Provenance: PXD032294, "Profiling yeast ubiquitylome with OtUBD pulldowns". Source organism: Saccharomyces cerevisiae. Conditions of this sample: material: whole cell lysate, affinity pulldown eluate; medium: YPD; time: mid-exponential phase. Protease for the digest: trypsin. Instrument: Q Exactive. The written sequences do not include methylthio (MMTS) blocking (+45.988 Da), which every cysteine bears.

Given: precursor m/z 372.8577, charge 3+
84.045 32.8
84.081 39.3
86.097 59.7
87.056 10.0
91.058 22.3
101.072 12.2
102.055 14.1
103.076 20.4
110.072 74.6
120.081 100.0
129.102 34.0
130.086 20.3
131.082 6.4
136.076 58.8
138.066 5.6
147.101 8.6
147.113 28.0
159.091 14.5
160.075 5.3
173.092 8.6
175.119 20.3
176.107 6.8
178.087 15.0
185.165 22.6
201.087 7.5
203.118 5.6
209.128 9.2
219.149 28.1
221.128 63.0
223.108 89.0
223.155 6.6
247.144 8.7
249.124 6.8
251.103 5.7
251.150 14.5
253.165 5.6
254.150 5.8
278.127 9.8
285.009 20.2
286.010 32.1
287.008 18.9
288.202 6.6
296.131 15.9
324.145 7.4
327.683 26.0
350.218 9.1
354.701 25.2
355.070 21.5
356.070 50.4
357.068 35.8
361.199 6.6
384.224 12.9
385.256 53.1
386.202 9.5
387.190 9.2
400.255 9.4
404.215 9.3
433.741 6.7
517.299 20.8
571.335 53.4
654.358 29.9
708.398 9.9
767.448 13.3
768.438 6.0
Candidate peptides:
#1 SYSAHWPLR: very strong, 99%
Molecular formula: C52H73N15O13
Calculated monoisotopic mass: 1115.5512 Da
Precursor mass error: +0.0 ppm
Bonds covered: 6 of 8
Taxon: Saccharomyces cerevisiae
Neutral mass: 1115.551 Da
Order not shown by the fragments: S1-Y2, S3-A4
Assigned peaks: immonium L/I 86.097 | immonium H 110.072 | immonium Y 136.076 | immonium W 159.091 | y1 175.119 | a2 223.108 | b2 251.103 | y2 288.202 | y5++ 354.701 | y3 385.256 | y7++ 433.741 | y4 571.335 | y5 708.398